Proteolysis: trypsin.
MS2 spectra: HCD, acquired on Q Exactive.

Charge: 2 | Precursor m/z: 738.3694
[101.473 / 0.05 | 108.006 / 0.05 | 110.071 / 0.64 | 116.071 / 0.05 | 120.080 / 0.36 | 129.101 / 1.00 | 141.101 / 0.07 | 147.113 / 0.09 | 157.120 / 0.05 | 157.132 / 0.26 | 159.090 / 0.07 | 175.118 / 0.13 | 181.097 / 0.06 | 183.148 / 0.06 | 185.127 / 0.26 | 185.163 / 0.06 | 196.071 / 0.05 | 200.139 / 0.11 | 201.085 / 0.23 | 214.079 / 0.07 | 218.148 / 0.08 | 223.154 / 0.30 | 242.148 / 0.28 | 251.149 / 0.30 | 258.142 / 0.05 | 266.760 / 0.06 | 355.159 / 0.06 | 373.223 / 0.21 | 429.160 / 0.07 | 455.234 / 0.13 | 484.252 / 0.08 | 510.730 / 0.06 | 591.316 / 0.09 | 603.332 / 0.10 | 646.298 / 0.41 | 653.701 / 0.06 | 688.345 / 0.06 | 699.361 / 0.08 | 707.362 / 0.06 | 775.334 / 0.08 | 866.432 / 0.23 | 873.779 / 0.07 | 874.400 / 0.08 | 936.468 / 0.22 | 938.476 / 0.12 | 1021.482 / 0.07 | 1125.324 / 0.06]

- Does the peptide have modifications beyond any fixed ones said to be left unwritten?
  No, there is none to report.

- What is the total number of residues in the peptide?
  It contains 14 residues.

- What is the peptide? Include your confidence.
  #1 ALGVNFVEPSEDAK 99%

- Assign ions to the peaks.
  120.080 F immonium
129.101 y(1)-18
147.113 y(1)
157.132 a(2)
185.127 b(2)
200.139 y(2)-18
218.148 y(2)
242.148 b(3)
429.160 internal-PSED
646.298 y(6)
775.334 y(7)
874.400 y(8)
1021.482 y(9)